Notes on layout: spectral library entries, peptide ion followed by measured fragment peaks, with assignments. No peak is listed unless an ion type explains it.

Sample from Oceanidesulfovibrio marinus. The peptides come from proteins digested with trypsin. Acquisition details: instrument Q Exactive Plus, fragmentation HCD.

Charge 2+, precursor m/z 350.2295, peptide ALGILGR
112.087 2 R-NH3 immonium
143.118 8 internal LG-CO
157.133 95 a2
158.092 6 y1-NH3
171.113 6 internal LG
175.119 14 y1
185.128 21 b2
215.114 6 y2-NH3
232.140 7 y2
242.150 7 b3
284.196 3 internal LGI
328.197 8 y3-NH3
345.224 21 y3
458.308 6 y4
498.303 3 y5-NH3
515.329 100 y5
628.414 3 y6
Confidence: very strong